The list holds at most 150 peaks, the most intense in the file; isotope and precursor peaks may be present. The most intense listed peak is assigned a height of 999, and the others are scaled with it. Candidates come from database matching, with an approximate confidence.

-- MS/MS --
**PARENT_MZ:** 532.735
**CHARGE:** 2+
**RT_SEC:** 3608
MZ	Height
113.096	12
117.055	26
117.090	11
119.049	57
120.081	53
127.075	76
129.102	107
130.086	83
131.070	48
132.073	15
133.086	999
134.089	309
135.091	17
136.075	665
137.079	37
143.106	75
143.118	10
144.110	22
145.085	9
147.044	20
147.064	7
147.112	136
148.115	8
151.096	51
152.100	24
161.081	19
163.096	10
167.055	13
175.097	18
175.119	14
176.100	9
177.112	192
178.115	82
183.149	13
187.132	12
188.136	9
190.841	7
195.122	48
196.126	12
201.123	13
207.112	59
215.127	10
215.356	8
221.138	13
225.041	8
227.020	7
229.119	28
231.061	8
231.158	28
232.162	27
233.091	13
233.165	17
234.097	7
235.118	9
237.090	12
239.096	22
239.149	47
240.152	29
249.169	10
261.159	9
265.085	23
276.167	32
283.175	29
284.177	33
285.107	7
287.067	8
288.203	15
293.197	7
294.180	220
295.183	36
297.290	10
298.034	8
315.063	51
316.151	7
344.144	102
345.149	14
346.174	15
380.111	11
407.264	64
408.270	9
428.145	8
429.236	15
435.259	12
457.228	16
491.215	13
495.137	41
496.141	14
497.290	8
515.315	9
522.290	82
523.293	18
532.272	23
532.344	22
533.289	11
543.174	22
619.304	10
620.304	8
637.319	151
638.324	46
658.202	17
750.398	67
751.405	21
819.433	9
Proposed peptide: YC(triox)LDDIFK (90%)
Molecular formula: C47H69N9O17S | Calculated monoisotopic mass: 1063.4532 Da | Share of listed intensity explained: 44% | Measured neutral mass: 1063.455 Da
Fragment matches: 147.112 = y1, 294.180 = y2, 407.264 = y3, 522.290 = y4, 637.319 = y5, 750.398 = y6, 315.063 = b2, 428.145 = b3, 543.174 = b4, 658.202 = b5, 129.102 = y1-H2O, 130.086 = y1-NH3, 619.304 = y5-H2O, 287.067 = a2, 201.123 = int. LD-CO, 229.119 = int. LD, 231.061 = int. DD, 233.165 = int. IF-CO, 237.090 = int. C(triox)L-CO, 261.159 = int. IF, 265.085 = int. C(triox)L, 344.144 = int. LDD, 380.111 = int. C(triox)LD, 457.228 = int. LDDI, 491.215 = int. DDIF, 495.137 = int. C(triox)LDD, 120.081 = Imm-F, 136.075 = Imm-Y, 137.079 = Imm-Y isotope, 148.115 = y1 isotope, 295.183 = y2 isotope, 345.149 = int. LDD isotope, 408.270 = y3 isotope, 496.141 = int. C(triox)LDD isotope, 523.293 = y4 isotope, 620.304 = y5-H2O isotope, 638.324 = y5 isotope, 751.405 = y6 isotope

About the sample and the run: The peptides result from digestion with trypsin. The measurements used Q Exactive as the mass spectrometer and HCD for fragmentation.